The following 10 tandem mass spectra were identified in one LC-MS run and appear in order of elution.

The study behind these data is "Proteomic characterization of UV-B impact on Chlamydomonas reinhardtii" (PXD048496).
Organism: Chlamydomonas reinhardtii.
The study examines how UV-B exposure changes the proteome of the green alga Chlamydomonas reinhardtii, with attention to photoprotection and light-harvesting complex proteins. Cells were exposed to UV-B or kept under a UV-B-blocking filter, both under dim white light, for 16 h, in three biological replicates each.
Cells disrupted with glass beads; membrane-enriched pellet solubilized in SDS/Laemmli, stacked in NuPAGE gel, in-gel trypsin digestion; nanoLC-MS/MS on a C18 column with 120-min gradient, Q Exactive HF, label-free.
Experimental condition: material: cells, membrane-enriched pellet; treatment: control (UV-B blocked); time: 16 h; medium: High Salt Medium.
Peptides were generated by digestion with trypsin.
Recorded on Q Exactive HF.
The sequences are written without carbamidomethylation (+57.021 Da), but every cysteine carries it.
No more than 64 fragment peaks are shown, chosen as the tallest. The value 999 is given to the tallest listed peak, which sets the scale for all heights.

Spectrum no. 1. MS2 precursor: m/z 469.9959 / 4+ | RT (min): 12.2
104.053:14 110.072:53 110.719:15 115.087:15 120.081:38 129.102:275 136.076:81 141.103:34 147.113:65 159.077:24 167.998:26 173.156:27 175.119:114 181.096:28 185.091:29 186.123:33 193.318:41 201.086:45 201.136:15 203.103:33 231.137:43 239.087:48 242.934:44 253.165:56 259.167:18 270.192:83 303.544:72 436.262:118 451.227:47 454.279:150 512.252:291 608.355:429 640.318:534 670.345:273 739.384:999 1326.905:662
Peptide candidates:
1. LRPSPGASGTDVVQAEHR (prob. 0.90)
PTMs: none | Chemical formula: C78H129N27O27 | Matched intensity: 60% | Backbone bonds with an ion: 7 of 17 | Stretches of unproven order: L1-R2, P3-S4, P5-G6, A7-V12, A15-H17
Annotated peaks:
ion	m/z
immonium H	110.072
internal AS	159.077
y_1+	175.119
internal PS	185.091
internal AE	201.086
b_2-NH3+	253.165
b_2+	270.192
b_4-H2O+	436.262
b_4+	454.279
y_4+	512.252
b_6+	608.355
y_5+	640.318
y_6+	739.384

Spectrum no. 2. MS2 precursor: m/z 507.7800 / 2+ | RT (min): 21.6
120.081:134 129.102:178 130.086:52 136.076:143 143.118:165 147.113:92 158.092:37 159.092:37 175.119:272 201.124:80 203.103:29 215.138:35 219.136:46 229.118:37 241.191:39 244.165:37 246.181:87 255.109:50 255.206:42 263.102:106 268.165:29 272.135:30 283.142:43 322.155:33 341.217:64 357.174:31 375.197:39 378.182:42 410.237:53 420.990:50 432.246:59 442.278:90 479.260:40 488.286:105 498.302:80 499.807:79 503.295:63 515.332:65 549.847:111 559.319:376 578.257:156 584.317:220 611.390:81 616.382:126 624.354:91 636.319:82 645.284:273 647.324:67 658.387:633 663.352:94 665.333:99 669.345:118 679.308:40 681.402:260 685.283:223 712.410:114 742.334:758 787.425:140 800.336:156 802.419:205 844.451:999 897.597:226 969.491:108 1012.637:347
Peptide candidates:
1. GIGEVALAER (prob. 0.90)
PTMs: none | Chemical formula: C43H75N13O15 | Matched intensity: 32% | Backbone bonds with an ion: 7 of 9 | Stretches of unproven order: G1-I2, A8-E9
Annotated peaks:
ion	m/z
a_2+	143.118
y_1-NH3+	158.092
y_1+	175.119
b_4+	357.174
y_3+	375.197
y_4+	488.286
y_5+	559.319
y_6+	658.387
y_7+	787.425
y_8+	844.451

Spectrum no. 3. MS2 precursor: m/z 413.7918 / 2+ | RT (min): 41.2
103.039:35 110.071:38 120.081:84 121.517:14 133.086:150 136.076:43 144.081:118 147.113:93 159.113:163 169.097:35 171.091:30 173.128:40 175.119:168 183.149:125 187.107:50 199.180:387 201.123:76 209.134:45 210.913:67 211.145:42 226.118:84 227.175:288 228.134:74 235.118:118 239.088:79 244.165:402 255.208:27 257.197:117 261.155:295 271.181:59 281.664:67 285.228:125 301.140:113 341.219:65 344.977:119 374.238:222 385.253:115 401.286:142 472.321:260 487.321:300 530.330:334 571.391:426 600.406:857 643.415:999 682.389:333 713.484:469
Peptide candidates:
1. IILLLNK (prob. 0.98)
PTMs: none | Chemical formula: C40H75N9O9 | Matched intensity: 41% | Backbone bonds with an ion: 6 of 6 | Stretches of unproven order: none
Annotated peaks:
ion	m/z
y_1+	147.113
a_2+	199.180
b_2+	227.175
y_4++	244.165
y_2+	261.155
internal LLN	341.219
y_3+	374.238
y_4+	487.321
y_5+	600.406
y_6+	713.484

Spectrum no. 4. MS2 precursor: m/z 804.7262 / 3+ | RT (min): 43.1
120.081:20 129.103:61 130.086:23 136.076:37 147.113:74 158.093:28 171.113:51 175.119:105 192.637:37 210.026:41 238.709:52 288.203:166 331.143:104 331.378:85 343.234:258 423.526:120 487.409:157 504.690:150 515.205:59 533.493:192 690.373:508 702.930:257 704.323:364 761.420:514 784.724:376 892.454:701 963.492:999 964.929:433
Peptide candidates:
1. LKM[+15.9949]GSTDAEGLCGIAMAPSYPVK (prob. 0.90)
PTMs: oxidation on M3 | Chemical formula: C103H170N26O34S3 | Matched intensity: 56% | Backbone bonds with an ion: 6 of 22 | Stretches of unproven order: L1-I14, P18-Y20, P21-V22
Annotated peaks:
ion	m/z
y_1-H2O+	129.103
y_1-NH3+	130.086
immonium Y	136.076
y_1+	147.113
internal GL	171.113
internal GLC	331.143
y_3+	343.234
y_6+	690.373
y_7+	761.420
y_8+	892.454
y_9+	963.492

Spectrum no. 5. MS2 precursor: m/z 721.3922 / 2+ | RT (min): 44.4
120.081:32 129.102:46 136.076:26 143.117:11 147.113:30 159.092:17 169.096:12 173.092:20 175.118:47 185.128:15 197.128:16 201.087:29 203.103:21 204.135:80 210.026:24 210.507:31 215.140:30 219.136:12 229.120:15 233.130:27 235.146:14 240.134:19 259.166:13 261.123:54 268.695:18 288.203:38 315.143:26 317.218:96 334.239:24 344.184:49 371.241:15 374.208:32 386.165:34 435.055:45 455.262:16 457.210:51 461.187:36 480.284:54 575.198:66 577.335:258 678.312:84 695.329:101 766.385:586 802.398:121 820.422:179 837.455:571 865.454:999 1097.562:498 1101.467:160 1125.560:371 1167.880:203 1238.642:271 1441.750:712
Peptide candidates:
1. [-17.0265]-QRDQLAAVPYLGK (prob. 0.99)
PTMs: cyclisation to pyroglutamate on the N-terminus | Chemical formula: C65H104N18O19 | Matched intensity: 57% | Backbone bonds with an ion: 6 of 12 | Stretches of unproven order: Q1-A7
Annotated peaks:
ion	m/z
y_1-H2O+	129.102
immonium Y	136.076
y_1+	147.113
internal LA	185.128
internal VP	197.128
y_2+	204.135
internal PY-CO	233.130
internal PY	261.123
y_3+	317.218
internal PYL	374.208
y_4+	480.284
y_5+	577.335
b_6-NH3+	678.312
b_7+	766.385
a_8+	837.455
b_8+	865.454
b_10+	1125.560
b_11+	1238.642

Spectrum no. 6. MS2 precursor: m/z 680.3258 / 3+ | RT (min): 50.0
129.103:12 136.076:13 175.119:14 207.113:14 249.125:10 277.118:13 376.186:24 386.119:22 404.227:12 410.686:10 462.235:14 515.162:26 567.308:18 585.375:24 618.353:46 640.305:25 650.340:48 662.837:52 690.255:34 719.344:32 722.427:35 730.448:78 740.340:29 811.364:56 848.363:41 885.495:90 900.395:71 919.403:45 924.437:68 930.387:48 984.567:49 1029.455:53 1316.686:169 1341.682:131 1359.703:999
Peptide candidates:
1. AYM[+15.9949]ETHVAPVIADYWEK (prob. 0.90)
PTMs: oxidation on M3 | Chemical formula: C94H135N21O28S | Matched intensity: 8% | Backbone bonds with an ion: 4 of 16 | Stretches of unproven order: A1-V7, P9-I11, A12-Y14, W15-K17
Annotated peaks:
ion	m/z
y_1-H2O+	129.103
immonium Y	136.076
a_2+	207.113
y_3+	462.235
y_6+	811.364
b_7+	848.363
b_8+	919.403

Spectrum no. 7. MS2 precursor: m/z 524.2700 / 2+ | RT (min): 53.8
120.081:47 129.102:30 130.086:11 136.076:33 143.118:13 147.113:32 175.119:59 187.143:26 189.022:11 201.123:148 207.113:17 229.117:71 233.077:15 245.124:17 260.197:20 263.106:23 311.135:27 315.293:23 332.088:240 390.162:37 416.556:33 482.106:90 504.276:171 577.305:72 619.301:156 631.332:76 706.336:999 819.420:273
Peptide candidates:
1. DLISDLESR (prob. 0.99)
PTMs: none | Chemical formula: C43H74N12O18 | Matched intensity: 68% | Backbone bonds with an ion: 5 of 8 | Stretches of unproven order: D1-L2, L6-S8
Annotated peaks:
ion	m/z
y_1+	175.119
a_2+	201.123
b_2+	229.117
y_2-NH3+	245.124
y_4+	504.276
y_5+	619.301
y_6+	706.336
y_7+	819.420

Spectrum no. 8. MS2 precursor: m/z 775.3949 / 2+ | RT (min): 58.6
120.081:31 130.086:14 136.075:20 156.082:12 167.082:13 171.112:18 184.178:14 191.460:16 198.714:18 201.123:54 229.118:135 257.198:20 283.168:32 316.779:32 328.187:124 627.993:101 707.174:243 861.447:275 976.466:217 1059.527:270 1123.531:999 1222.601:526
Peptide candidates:
1. DLVVFDSNSIAVDR (prob. 0.90)
PTMs: none | Chemical formula: C67H108N18O24 | Matched intensity: 75% | Backbone bonds with an ion: 5 of 13 | Stretches of unproven order: D1-L2, S7-R14
Annotated peaks:
ion	m/z
immonium F	120.081
internal AV	171.112
a_2+	201.123
b_2+	229.118
b_3+	328.187
y_8+	861.447
y_9+	976.466
y_10+	1123.531
y_11+	1222.601

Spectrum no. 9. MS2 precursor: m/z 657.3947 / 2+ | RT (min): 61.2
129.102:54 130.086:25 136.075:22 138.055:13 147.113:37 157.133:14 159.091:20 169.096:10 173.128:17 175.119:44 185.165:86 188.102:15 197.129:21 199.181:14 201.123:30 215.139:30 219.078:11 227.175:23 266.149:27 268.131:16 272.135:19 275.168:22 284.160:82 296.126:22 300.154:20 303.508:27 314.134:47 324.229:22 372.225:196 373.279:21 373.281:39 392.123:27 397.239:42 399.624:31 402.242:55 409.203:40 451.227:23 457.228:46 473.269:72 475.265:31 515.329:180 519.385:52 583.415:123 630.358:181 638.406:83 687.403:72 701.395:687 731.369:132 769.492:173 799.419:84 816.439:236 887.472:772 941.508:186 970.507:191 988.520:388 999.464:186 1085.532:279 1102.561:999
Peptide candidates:
1. LDTSKWPLLLK (prob. 0.90)
PTMs: none | Chemical formula: C63H104N14O16 | Matched intensity: 13% | Backbone bonds with an ion: 4 of 10 | Stretches of unproven order: L1-K5, P7-L8
Annotated peaks:
ion	m/z
y_1-H2O+	129.102
y_1-NH3+	130.086
y_1+	147.113
immonium W	159.091
a_2+	201.123
y_3+	373.281
y_5+	583.415
b_6+	731.369
y_6+	769.492
b_8+	941.508
Likely also present: VLNTWADIINR [z=2] - y_1+ 175.119, y_3+ 402.242, y_4+ 515.329, y_5+ 630.358, y_6+ 701.395, y_7+ 887.472, y_8+ 988.520, y_9+ 1102.561

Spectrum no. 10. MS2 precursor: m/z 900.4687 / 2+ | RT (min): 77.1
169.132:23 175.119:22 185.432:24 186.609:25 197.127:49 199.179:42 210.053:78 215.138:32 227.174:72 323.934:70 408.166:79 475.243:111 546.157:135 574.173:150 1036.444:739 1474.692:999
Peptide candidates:
1. IIVPVELGYPEDNWR (prob. 0.90)
PTMs: none | Chemical formula: C84H126N20O24 | Matched intensity: 78% | Backbone bonds with an ion: 5 of 14 | Stretches of unproven order: P4-L7, G8-D12, N13-W14
Annotated peaks:
ion	m/z
internal VP-CO	169.132
y_1+	175.119
internal VP	197.127
a_2+	199.179
b_2+	227.174
y_3+	475.243
y_8+	1036.444
y_12+	1474.692